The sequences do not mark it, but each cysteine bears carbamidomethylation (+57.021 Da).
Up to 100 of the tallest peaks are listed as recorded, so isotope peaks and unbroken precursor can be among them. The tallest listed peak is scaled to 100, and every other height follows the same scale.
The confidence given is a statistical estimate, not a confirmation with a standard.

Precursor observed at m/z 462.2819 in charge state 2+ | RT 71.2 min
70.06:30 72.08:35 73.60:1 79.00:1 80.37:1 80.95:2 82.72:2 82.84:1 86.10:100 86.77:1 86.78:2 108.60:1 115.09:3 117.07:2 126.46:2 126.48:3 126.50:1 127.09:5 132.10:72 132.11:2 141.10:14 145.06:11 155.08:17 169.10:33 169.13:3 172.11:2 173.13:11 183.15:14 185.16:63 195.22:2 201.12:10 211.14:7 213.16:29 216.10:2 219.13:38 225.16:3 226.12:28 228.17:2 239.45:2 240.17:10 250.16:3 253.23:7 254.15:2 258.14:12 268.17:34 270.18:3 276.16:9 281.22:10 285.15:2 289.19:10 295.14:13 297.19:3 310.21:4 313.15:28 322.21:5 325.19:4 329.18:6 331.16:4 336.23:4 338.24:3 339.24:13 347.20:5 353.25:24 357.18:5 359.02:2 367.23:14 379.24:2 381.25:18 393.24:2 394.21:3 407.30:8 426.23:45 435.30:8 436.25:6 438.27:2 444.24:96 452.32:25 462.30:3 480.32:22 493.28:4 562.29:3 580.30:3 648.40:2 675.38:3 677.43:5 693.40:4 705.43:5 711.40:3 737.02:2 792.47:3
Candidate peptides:
#1 VLGPLPAGSL [almost certain, 99%]
Matched intensity: 80%
Cleavages seen: 8 of 9
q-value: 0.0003
Protein match: Uncharacterized protein (SMACR_05066, A0A8S8ZZA4)
Residues: 92-101
Organism: Sordaria macrospora
Measured neutral mass: 922.549 Da
Peak assignments: imm(P) 70.06, imm(V) 72.08, imm(L/I) 86.10, int(GS-CO) 117.07, int(GP-CO) 127.09, y1 132.10, int(PA-CO) 141.10, int(GS) 145.06, int(GP) 155.08, int(PA) 169.10, int(PL-CO) 183.15, a2 185.16, y2-H2O 201.12, int(PL) 211.14, b2 213.16, int(AGS) 216.10, y2 219.13, int(PAG) 226.12, y3-H2O 258.14, int(LGP) 268.17, b3 270.18, y3 276.16, int(PAGS) 313.15, y4-H2O 329.18, a4 339.24, y4 347.20, b4 367.23, int(PLPA) 379.24, int(LGPL) 381.25, y5-H2O 426.23, int(PLPAG) 436.25, y5 444.24, a5 452.32, b5 480.32, y8-H2O 693.40, b8 705.43, y8 711.40, b9 792.47

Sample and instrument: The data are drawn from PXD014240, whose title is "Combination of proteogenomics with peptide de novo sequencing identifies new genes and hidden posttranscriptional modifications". Sample organism: Sordaria macrospora. Conditions of this sample: strain: R19027 (wild type); genotype: wild type; genome: PRJNA391581; material: mycelium; time: 7 days; medium: BMM liquid medium; method: trypsin digestion, pH 8. Cleaved with trypsin.